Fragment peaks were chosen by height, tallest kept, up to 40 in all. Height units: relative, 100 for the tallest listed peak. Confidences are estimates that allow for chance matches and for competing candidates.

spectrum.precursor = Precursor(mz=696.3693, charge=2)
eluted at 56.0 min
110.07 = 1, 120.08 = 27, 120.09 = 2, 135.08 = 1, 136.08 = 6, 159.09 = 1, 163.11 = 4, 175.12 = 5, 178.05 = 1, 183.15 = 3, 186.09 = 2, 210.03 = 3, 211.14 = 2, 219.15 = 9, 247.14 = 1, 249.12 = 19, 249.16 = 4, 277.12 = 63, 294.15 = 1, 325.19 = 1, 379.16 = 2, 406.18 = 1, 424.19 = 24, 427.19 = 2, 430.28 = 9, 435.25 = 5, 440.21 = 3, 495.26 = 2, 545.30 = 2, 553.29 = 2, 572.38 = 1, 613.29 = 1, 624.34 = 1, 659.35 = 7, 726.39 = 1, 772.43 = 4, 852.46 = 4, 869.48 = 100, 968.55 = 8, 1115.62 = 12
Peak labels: 175.12: y1; 430.28: y4; 545.30: y5; 659.35: y6; 772.43: y7; 869.48: y8; 435.25: y8(2+); 968.55: y9; 1115.62: y10; 277.12: b2; 424.19: b3; 852.46: y8-NH3; 406.18: b3-H2O; 249.12: a2; 183.15: PI-CO internal; 211.14: PI internal; 219.15: FV-CO internal; 247.14: FV internal; 325.19: PIN internal; 440.21: PIND internal; 553.29: PINDI internal; 624.34: PINDIA internal; 120.08: F immonium
Call: FEFVPINDIAAR 99%
Precursor error: -0.3 ppm
Matched intensity: 90%
Bond coverage: 8 of 11
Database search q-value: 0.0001
Residues whose order the peaks leave open: F1-E2, I9-A11

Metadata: Enzymatic digestion was performed using trypsin. The instrument in this experiment was Q Exactive; ions were fragmented by HCD.